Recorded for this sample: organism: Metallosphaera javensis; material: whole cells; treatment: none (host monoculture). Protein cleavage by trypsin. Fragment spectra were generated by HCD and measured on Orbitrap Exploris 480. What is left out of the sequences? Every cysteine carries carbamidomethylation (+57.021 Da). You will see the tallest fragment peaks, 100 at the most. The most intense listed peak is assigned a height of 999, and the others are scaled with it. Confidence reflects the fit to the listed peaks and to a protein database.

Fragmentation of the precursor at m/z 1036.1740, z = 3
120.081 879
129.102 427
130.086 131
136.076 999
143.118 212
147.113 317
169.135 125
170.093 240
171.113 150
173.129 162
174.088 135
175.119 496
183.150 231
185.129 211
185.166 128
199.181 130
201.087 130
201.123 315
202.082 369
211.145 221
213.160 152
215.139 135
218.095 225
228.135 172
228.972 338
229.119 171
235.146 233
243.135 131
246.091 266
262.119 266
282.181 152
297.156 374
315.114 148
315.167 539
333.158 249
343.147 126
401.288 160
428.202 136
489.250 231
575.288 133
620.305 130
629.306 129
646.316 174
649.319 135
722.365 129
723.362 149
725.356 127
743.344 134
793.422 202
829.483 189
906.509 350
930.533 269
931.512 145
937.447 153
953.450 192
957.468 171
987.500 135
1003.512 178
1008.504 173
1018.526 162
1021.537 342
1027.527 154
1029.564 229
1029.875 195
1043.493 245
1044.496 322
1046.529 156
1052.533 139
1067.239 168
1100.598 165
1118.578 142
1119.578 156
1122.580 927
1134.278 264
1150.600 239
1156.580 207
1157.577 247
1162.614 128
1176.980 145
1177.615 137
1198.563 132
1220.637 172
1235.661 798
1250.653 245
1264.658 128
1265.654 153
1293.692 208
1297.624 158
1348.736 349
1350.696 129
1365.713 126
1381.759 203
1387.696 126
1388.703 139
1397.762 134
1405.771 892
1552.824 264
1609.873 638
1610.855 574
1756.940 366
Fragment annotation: y1 147.113, y9 829.483, y10 930.533, y12 1150.600, y13 1264.658, y14 1365.713, b2 246.091, b3 343.147, b11 1198.563, b12 1297.624, y1-H2O 129.102, y1-NH3 130.086, y2-NH3 201.123, y20-H2O 2+ 1003.512, a2 218.095, imm. Y 136.076, y13 13C 1265.654
Candidates, best first:
- NMPLADDVNLDVIAEMTNGYTGADIAALAK	highly likely
PTMs: none | Formula: C133H216N34O47S2 | Monoisotopic mass: 3105.4999 Da | Error: +0.1 ppm | Backbone bonds with an ion: 10 of 29 | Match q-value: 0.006 | Order not fixed by the main ion series: N1-M2, L4-D11, I13-M16, G19-Y20, G22-A29